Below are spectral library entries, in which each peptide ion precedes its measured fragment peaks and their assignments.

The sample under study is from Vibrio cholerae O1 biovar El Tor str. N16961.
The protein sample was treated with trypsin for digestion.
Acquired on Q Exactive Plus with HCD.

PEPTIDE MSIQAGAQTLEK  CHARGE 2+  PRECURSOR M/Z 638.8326
101.07 : 32 = imm(Q)
104.05 : 23 = imm(M)
110.07 : 14
120.08 : 37
129.10 : 55 = y1-H2O
130.09 : 19 = y1-NH3
136.08 : 43
147.11 : 48 = y1
173.13 : 15 = internal-SI-CO
175.12 : 48
191.08 : 19 = a2
199.18 : 26
201.12 : 24 = internal-SI
215.14 : 14 = internal-TL
219.08 : 36 = b2
226.12 : 14
227.17 : 16
228.13 : 13
242.15 : 28 = internal-IQ
310.17 : 19
314.15 : 31 = b3-H2O
329.18 : 16 = internal-SIQ
393.16 : 12
423.26 : 12
490.28 : 17 = y4
506.24 : 19
591.31 : 15
616.20 : 18
649.43 : 47
686.37 : 16
689.37 : 17 = y6
690.38 : 19
746.40 : 75 = y7
817.44 : 100 = y8
904.47 : 16
917.40 : 13
927.48 : 12 = y9-H2O
928.47 : 43 = y9-NH3
945.49 : 46 = y9
1058.56 : 12 = y10
Certainty: 99%

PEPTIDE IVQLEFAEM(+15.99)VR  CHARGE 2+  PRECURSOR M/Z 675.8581
101.07 : 73 = imm(Q)
102.05 : 21 = imm(E)
117.10 : 10
120.08 : 92 = imm(F)
129.10 : 55
130.06 : 10
136.08 : 69
144.06 : 21
147.11 : 11
159.09 : 10
175.12 : 19 = y1
183.11 : 10
185.16 : 97 = a2
196.15 : 10
197.13 : 13
201.12 : 13
213.16 : 37 = b2
214.15 : 12
228.13 : 35 = internal-VQ
311.13 : 56
341.22 : 100 = b3
430.25 : 11
455.23 : 14
550.26 : 33 = y4
560.77 : 39 = y9-H2O 2+
621.30 : 65 = y5
704.37 : 49 = y6-CH4SO
768.37 : 83 = y6
833.42 : 61 = y7-CH4SO
897.41 : 72 = y7
946.49 : 74 = y8-CH4SO
1010.49 : 78 = y8
1056.53 : 17
1057.53 : 19
1074.54 : 34
1075.56 : 14
1121.50 : 16
1138.54 : 20
Certainty: 99%